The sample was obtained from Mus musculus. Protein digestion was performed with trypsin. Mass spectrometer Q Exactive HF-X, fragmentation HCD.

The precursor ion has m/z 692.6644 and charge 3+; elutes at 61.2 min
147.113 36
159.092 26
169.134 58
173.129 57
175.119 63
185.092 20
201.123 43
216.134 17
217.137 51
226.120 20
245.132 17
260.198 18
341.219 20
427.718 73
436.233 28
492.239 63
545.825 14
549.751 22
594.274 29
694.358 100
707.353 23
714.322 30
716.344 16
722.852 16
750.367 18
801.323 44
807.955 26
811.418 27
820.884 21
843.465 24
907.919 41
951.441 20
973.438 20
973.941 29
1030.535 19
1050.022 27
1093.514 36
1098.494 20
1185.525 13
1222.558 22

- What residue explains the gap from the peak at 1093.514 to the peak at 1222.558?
  Observed 129.044, residue mass 129.043, matched to glutamate (E).

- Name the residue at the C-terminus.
  Arginine (R)

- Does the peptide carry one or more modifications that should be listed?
  None to report.

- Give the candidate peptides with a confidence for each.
  1. IMTFRPTMDEFRDFNR (very high)

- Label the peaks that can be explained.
  175.12 = y1; 436.23 = y3; 707.35 = y5; 427.72 = y6++; 492.24 = y7++; 1098.49 = y8; 549.75 = y8++; 714.32 = y11++; 245.13 = b2; 1093.51 = b9; 1222.56 = b10; 820.88 = b13++; 951.44 = b15++; 907.92 = y14-NH3++; 973.44 = y15-NH3++; 217.14 = a2; 973.94 = y15-NH3++ M+1

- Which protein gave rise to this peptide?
  Lysine-specific demethylase 4B (Kdm4b, Q91VY5), residues 15 to 30.